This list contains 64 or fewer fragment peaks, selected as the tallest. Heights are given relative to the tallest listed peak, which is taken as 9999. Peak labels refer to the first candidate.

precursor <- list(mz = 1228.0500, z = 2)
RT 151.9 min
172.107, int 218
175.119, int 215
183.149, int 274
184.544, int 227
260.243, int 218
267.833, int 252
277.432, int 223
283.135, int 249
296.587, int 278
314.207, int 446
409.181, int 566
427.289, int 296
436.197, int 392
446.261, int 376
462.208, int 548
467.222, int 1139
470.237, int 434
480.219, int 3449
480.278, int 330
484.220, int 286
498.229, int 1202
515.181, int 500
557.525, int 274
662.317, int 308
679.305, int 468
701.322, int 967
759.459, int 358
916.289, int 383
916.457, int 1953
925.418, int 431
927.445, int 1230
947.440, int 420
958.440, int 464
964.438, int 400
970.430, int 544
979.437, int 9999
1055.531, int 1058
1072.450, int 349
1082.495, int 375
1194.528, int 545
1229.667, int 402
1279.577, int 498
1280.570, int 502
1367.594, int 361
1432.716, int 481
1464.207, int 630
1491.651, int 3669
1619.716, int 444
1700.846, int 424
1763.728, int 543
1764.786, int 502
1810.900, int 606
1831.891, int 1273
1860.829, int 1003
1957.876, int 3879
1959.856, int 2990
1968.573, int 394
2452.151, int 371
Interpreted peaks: {"175.119": "y1 +R", "701.322": "y5", "958.440": "y7 +AW", "1279.577": "y10 +YSA", "1491.651": "y12 +PD", "1619.716": "y13 +Q", "1860.829": "y16 +PGS", "1957.876": "y17 +P", "979.437": "y17^2", "498.229": "b7", "964.438": "b12", "484.220": "y3-NH3", "970.430": "y17-H2O^2", "409.181": "b6-H2O", "480.219": "b7-H2O", "947.440": "b12-NH3", "470.237": "a7", "467.222": "int. PPGSQ", "1280.570": "y10 iso1"}
Likeliest peptide: TGGGPGAPPGSQPDYSAAWAEYYR
Certainty: 0.90
Close rivals: none close
Modified residues: none
Calculated monoisotopic mass: 2454.0877 Da
Precursor error: -0.9 ppm
Share of listed intensity explained: 58%
Bonds covered: 8 of 23
Protein match: Far upstream element-binding protein 2 (KHSRP, Q92945)
Precursor neutral mass: 2454.085 Da

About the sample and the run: The sample derives from Homo sapiens. Sample conditions: strain: K562; treatment: none (nuclear proteome); extract: nuclear extract, FASP digest; method: label-free, UPS2 spike-in. Acquired with HCD fragmentation.